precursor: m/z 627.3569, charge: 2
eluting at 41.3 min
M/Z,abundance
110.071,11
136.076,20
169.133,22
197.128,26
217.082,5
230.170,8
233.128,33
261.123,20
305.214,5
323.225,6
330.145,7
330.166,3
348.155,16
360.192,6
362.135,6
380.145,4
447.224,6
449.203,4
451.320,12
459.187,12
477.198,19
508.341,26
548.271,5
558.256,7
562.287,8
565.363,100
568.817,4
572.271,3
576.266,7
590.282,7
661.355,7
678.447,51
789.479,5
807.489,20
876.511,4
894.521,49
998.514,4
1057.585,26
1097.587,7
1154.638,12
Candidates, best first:
* VPYSELGGK(tmtpro)	0.99
Molecular formula: C51[13C]7H93N11[15N]2O17
Cleavages seen: 8 of 8
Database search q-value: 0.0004
Order not shown by the fragments: none
Fragment matches:
  451.320 y_1+
  508.341 y_2+
  565.363 y_3+
  678.447 y_4+
  807.489 y_5+
  894.521 y_6+
  1057.585 y_7+
  1154.638 y_8+
  197.128 b_2+
  360.192 b_3+
  447.224 b_4+
  576.266 b_5+
  789.479 y_5-H2O+
  876.511 y_6-H2O+
  568.817 y_8-H2O++
  558.256 b_5-H2O+
  169.133 a_2+
  548.271 a_5+
  217.082 SE internal
  233.128 PY-CO internal
  261.123 PY internal
  330.145 PYS-H2O internal
  330.166 SEL internal
  348.155 PYS internal
  362.135 YSE-H2O internal
  380.145 YSE internal
  477.198 PYSE internal
  590.282 PYSEL internal
  136.076 immonium Y
  305.214 intact tag

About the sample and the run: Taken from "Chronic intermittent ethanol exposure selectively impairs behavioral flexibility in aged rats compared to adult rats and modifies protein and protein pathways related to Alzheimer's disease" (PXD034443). The specimen is from Rattus norvegicus. Peptides were produced with trypsin as the protease. Instrument: Q Exactive HF.